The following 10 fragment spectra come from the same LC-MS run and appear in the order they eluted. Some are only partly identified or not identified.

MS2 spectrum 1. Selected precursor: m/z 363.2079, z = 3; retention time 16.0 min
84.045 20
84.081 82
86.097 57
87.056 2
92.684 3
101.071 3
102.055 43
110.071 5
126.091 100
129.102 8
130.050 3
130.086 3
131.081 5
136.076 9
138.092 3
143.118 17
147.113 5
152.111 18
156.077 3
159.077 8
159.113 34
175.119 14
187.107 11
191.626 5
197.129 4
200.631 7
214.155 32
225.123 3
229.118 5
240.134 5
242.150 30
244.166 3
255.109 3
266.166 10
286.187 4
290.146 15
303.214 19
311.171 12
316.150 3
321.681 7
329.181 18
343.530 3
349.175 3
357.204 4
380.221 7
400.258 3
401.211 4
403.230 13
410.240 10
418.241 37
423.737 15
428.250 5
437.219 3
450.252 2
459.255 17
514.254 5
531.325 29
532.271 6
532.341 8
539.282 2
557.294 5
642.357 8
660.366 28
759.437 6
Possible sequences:
* K[+42.0106]ASVEIDRK (prob. 0.80)
* [+42.0106]-KASVEIDRK (prob. 0.10)
Observed mass: 1086.602 Da
Assigned peaks, assuming the first: 84.045 is immonium E-H2O, 84.081 is immonium K-NH3, 86.097 is immonium L/I, 102.055 is immonium E, 126.091 is immonium K(ac)-NH3, 129.102 is y1-H2O, 130.086 is y1-NH3, 131.081 is internal-AS-CO, 143.118 is a1, 147.113 is y1, 152.111 is y2++, 159.077 is internal-AS, 159.113 is internal-SV-CO, 187.107 is internal-SV, 214.155 is a2, 225.123 is b2-NH3, 229.118 is internal-VE, 242.150 is b2, 266.166 is y4++, 286.187 is y2-NH3, 303.214 is y2, 311.171 is b3-H2O, 316.150 is internal-SVE, 321.681 is y5-H2O++, 329.181 is b3, 357.204 is precursor-H2O+++, 380.221 is y6++, 400.258 is a4, 401.211 is y3-NH3, 410.240 is b4-H2O, 418.241 is y3, 423.737 is y7++, 428.250 is b4, 450.252 is y8-H2O++, 459.255 is y8++, 531.325 is y4, 539.282 is b5-H2O, 557.294 is b5, 642.357 is y5-H2O, 660.366 is y5, 759.437 is y6

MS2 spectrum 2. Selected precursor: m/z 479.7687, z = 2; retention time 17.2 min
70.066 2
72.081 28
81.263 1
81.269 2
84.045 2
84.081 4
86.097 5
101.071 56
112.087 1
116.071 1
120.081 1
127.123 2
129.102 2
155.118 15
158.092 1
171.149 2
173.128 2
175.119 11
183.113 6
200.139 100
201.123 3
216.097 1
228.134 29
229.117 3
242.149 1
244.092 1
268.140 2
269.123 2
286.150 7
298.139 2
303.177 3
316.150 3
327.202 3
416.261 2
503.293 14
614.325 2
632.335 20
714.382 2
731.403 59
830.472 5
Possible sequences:
* [+57.0215]-AVVESIQR (prob. 0.85)
Molecular formula: C40H71N13O14
Explained intensity: 90%
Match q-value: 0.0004
Observed mass: 957.523 Da
Assigned peaks: 72.081 is immonium V, 84.045 is immonium E-H2O, 86.097 is immonium L/I, 101.071 is a1, 112.087 is immonium R-NH3, 158.092 is y1-NH3, 173.128 is internal-SI-CO, 175.119 is y1, 183.113 is internal-SI-H2O, 200.139 is a2, 201.123 is internal-SI, 228.134 is b2, 229.117 is internal-VE, 242.149 is internal-IQ, 286.150 is y2-NH3, 298.139 is internal-VES-H2O, 303.177 is y2, 316.150 is internal-VES, 327.202 is b3, 416.261 is y3, 503.293 is y4, 614.325 is y5-H2O, 632.335 is y5, 714.382 is y6-NH3, 731.403 is y6, 830.472 is y7

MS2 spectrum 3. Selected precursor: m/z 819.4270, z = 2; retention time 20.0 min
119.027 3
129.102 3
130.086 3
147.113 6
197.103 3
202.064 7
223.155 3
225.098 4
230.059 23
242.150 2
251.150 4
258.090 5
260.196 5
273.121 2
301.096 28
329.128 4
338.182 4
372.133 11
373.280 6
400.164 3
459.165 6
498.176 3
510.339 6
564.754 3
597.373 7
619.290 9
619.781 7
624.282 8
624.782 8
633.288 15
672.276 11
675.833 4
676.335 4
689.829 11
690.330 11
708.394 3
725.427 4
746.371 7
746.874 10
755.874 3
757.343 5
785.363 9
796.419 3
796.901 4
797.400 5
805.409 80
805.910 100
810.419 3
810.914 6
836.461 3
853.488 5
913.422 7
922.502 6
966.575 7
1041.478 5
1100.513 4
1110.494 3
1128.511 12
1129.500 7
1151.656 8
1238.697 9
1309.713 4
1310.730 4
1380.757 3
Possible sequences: unidentified
Observed mass: 1636.839 Da

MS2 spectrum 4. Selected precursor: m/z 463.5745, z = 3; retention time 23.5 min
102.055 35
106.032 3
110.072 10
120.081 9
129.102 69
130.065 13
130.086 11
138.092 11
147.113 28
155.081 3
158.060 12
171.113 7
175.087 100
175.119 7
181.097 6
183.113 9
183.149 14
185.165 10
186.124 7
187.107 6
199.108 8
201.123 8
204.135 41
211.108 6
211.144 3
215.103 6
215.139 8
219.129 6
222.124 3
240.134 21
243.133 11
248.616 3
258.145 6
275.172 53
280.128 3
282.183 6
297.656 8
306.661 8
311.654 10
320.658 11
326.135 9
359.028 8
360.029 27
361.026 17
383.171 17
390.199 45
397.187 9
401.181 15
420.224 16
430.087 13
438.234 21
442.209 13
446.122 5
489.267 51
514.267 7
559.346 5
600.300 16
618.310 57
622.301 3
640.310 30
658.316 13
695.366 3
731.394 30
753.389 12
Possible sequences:
* EKPTW[+15.9949]LEVDAGK (prob. 0.75)
Observed mass: 1387.702 Da
Assigned peaks: 102.055 is a1, 129.102 is y1-H2O, 130.086 is y1-NH3, 138.092 is y3++, 147.113 is y1, 171.113 is internal-PT-CO, 181.097 is internal-PT-H2O, 186.124 is y2-H2O, 187.107 is y2-NH3, 199.108 is internal-PT, 204.135 is y2, 215.103 is internal-VD, 215.139 is internal-LE-CO, 240.134 is b2-H2O, 243.133 is internal-LE, 258.145 is b2, 275.172 is y3, 320.658 is b5-H2O++, 383.171 is internal-PTW[+15.9949]-H2O, 390.199 is y4, 401.181 is internal-PTW[+15.9949], 438.234 is b4-H2O, 442.209 is b7-NH3++, 489.267 is y5, 514.267 is internal-PTW[+15.9949]L, 600.300 is y6-H2O, 618.310 is y6, 640.310 is b5-H2O, 658.316 is b5, 731.394 is y7, 753.389 is b6-H2O

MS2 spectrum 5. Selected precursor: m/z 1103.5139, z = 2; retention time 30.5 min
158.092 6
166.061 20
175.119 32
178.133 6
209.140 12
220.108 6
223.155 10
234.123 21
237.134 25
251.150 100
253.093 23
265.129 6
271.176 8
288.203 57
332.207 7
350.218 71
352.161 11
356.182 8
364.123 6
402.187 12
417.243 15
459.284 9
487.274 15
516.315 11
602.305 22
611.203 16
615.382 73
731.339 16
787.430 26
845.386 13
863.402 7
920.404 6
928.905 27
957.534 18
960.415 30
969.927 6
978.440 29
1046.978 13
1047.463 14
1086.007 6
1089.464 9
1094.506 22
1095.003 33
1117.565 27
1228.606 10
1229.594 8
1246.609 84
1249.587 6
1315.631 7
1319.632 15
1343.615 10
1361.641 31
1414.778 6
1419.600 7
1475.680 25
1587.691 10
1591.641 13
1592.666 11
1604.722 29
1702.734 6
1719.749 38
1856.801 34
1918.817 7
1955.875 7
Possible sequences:
* LHVHDENN[+0.9840]EC[+57.0215]GIGDVVEIR (prob. 0.99)
Molecular formula: C91H144N28O34S
Explained intensity: 85%
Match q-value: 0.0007
Observed mass: 2205.013 Da
Assigned peaks: 158.092 is y1-NH3, 175.119 is y1, 209.140 is internal-HV-CO, 223.155 is a2, 237.134 is internal-HV, 251.150 is b2, 253.093 is internal-HD, 271.176 is y2-NH3, 288.203 is y2, 332.207 is b3-H2O, 350.218 is b3, 352.161 is internal-VHD, 417.243 is y3, 459.284 is a4, 487.274 is b4, 516.315 is y4, 602.305 is b5, 615.382 is y5, 731.339 is b6, 787.430 is y7, 845.386 is b7, 928.905 is y16++, 957.534 is y9, 960.415 is b8, 969.927 is y17-NH3++, 978.440 is y17++, 1046.978 is y18++, 1089.464 is b9, 1094.506 is precursor-H2O++, 1095.003 is precursor-NH3++, 1117.565 is y10, 1228.606 is y11-H2O, 1246.609 is y11, 1343.615 is y12-H2O, 1361.641 is y12, 1419.600 is b12, 1475.680 is y13, 1587.691 is y14-NH3, 1591.641 is b14, 1604.722 is y14, 1702.734 is y15-NH3, 1719.749 is y15, 1856.801 is y16, 1918.817 is b17, 1955.875 is y17

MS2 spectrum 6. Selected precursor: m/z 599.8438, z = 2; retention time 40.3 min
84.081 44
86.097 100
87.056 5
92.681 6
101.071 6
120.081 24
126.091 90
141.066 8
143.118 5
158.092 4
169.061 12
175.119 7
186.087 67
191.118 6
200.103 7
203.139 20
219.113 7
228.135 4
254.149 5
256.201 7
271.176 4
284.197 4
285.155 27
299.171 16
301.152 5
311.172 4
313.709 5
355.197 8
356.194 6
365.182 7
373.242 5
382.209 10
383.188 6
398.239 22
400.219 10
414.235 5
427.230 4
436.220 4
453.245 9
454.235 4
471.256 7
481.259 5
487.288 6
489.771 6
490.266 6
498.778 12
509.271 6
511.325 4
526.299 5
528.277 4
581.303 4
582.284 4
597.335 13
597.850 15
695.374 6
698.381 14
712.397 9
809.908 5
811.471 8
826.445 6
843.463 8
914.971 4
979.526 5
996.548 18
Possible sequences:
* ANLTAQINK[+42.0106]LA (prob. 0.90)
Molecular formula: C52H91N15O17
Explained intensity: 72%
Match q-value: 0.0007
Observed mass: 1197.673 Da
Assigned peaks: 86.097 is immonium L/I, 87.056 is immonium N, 101.071 is immonium Q, 126.091 is immonium K(ac)-NH3, 143.118 is immonium K(ac), 158.092 is a2, 169.061 is b2-NH3, 186.087 is b2, 200.103 is internal-AQ, 203.139 is y2, 228.135 is internal-NL, 256.201 is internal-K[+42.0106]L-CO, 271.176 is a3, 284.197 is internal-K[+42.0106]L, 285.155 is internal-NK[+42.0106], 299.171 is b3, 301.152 is internal-TAQ, 356.194 is internal-QIN, 373.242 is y3, 382.209 is b4-H2O, 383.188 is b4-NH3, 398.239 is internal-INK[+42.0106], 400.219 is b4, 414.235 is internal-LTAQ, 427.230 is internal-AQIN, 453.245 is b5-H2O, 471.256 is b5, 487.288 is y4, 489.771 is b9-H2O++, 490.266 is b9-NH3++, 498.778 is b9++, 511.325 is internal-INK[+42.0106]L, 526.299 is internal-QINK[+42.0106], 581.303 is b6-H2O, 582.284 is b6-NH3, 695.374 is b7-NH3, 712.397 is b7, 826.445 is b8, 979.526 is b9-NH3, 996.548 is b9

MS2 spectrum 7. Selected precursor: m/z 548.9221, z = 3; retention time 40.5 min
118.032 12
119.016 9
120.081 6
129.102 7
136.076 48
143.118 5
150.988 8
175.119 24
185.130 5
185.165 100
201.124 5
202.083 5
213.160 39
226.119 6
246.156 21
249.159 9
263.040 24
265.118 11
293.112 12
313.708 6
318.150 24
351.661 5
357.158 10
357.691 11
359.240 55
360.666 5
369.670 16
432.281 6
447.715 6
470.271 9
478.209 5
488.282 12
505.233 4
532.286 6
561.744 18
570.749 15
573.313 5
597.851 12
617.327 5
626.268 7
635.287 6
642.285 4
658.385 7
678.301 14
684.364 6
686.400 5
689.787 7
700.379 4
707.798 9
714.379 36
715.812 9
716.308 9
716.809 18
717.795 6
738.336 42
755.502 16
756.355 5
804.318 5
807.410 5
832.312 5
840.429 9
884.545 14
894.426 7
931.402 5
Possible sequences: unknown
Observed mass: 1643.744 Da

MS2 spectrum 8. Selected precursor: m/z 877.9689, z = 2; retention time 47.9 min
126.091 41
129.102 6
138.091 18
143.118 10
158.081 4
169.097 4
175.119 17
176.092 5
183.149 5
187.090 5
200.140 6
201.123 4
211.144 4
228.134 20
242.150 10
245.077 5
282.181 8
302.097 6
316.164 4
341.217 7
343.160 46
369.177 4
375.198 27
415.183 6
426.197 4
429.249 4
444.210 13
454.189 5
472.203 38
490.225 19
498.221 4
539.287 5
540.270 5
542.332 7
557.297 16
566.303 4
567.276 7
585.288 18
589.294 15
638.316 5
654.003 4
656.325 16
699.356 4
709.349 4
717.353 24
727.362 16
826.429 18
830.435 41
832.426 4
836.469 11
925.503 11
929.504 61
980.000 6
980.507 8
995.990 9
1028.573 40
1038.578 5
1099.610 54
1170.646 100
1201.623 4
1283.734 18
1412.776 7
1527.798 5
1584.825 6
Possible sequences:
* K[+42.0106]GDEIAAVVLQVDAER (prob. 0.90)
Molecular formula: C75H127N21O27
Explained intensity: 81%
Observed mass: 1753.923 Da
Assigned peaks: 126.091 is immonium K(ac)-NH3, 143.118 is a1, 175.119 is y1, 200.140 is a2, 228.134 is b2, 242.150 is internal-LQ, 245.077 is internal-DE, 302.097 is internal-GDE, 341.217 is internal-VLQ, 343.160 is b3, 375.198 is y3, 415.183 is internal-GDEI, 444.210 is a4, 454.189 is b4-H2O, 472.203 is b4, 490.225 is y4, 567.276 is b5-H2O, 585.288 is b5, 589.294 is y5, 638.316 is b6-H2O, 656.325 is b6, 709.349 is b7-H2O, 717.353 is y6, 727.362 is b7, 826.429 is b8, 830.435 is y7, 925.503 is b9, 929.504 is y8, 1028.573 is y9, 1038.578 is b10, 1099.610 is y10, 1170.646 is y11, 1283.734 is y12, 1412.776 is y13, 1527.798 is y14, 1584.825 is y15

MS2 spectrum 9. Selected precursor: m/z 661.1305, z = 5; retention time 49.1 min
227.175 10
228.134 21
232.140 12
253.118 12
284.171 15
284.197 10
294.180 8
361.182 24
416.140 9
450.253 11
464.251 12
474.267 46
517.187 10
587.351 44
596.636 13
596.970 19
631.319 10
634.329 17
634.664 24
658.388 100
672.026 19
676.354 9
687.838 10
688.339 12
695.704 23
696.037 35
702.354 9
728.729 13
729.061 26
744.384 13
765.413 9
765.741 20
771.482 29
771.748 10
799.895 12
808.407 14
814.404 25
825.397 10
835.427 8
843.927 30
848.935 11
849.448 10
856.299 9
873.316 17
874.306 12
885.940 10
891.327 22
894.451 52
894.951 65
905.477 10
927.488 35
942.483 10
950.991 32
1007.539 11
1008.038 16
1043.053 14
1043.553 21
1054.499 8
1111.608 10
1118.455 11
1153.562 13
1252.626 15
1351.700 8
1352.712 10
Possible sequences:
* DANDTGSTEVQVALLTAQINH[+57.0215]LQGHFAEHK (prob. 0.40)
* DANDTGSTEVQVALLTAQINHLQGH[+57.0215]FAEHK (prob. 0.20)
* DANDTGSTEVQVALLTAQINHLQGHFAE[+57.0215]HK (prob. 0.10)
Observed mass: 3300.616 Da
Assigned peaks, assuming the first: 284.171 is y2, 284.197 is internal-VAL, 416.140 is b4, 517.187 is b5, 596.636 is y15+++, 596.970 is y15+++ isotope, 631.319 is y5, 634.329 is y16+++, 634.664 is y16+++ isotope, 672.026 is y17+++, 687.838 is y11++, 688.339 is y11++ isotope, 695.704 is y18+++, 696.037 is y18+++ isotope, 728.729 is y19+++, 729.061 is y19+++ isotope, 744.384 is y12++, 799.895 is y13-NH3++, 808.407 is y13++, 825.397 is y7, 843.927 is y14++, 873.316 is b9-H2O, 874.306 is b9-NH3, 885.940 is y15-NH3++, 891.327 is b9, 894.451 is y15++, 894.951 is y15++ isotope, 942.483 is y16-NH3++, 950.991 is y16++, 1007.539 is y17++, 1008.038 is y17++ isotope, 1043.053 is y18++, 1043.553 is y18++ isotope, 1118.455 is b11

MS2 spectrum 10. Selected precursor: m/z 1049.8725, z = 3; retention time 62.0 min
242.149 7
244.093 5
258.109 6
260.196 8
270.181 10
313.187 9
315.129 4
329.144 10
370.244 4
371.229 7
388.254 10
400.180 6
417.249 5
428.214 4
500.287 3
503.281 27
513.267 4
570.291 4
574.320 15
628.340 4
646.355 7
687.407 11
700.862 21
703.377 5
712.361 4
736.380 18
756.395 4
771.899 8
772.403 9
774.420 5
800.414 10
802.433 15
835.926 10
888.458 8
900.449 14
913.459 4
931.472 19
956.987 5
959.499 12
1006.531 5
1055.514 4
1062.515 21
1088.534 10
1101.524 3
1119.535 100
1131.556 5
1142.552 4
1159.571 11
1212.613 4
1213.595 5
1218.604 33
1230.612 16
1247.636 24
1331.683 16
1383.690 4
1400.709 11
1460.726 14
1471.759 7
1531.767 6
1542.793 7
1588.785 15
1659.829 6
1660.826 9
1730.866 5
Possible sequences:
* VAVFTQGANAEAAK[+42.0106]AAGAELVGM[+15.9949]EDLADQIK with an M+1 precursor (prob. 0.90)
Molecular formula: C135H220N36O48S
Explained intensity: 60%
Observed mass: 3146.596 Da (M+1 peak)
Assigned peaks: 242.149 is internal-AK[+42.0106], 244.093 is internal-DQ, 258.109 is internal-GAE, 260.196 is y2, 270.181 is b3, 313.187 is internal-AAK[+42.0106], 315.129 is internal-NAE, 329.144 is internal-AGAE, 370.244 is y3-H2O, 371.229 is y3-NH3, 388.254 is y3, 417.249 is b4, 428.214 is internal-LADQ, 500.287 is b5-H2O, 503.281 is y4, 574.320 is y5, 628.340 is b6-H2O, 646.355 is b6, 687.407 is y6, 700.862 is b14++, 703.377 is b7, 736.380 is b15++, 756.395 is b8-H2O, 771.899 is b16++, 772.403 is b16++ isotope, 774.420 is b8, 800.414 is b17++, 802.433 is y7, 835.926 is b18++, 888.458 is b9, 900.449 is b19++, 913.459 is y8-H2O, 931.472 is y8, 956.987 is b20++, 959.499 is b10, 1006.531 is b21++, 1088.534 is b11, 1142.552 is b12-NH3, 1159.571 is b12, 1212.613 is b13-H2O, 1213.595 is b13-NH3, 1230.612 is b13, 1383.690 is b14-NH3, 1400.709 is b14, 1471.759 is b15, 1542.793 is b16

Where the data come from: Conditions of this sample: method: data-dependent acquisition. Protein digestion was performed with trypsin. The data were collected using HCD fragmentation.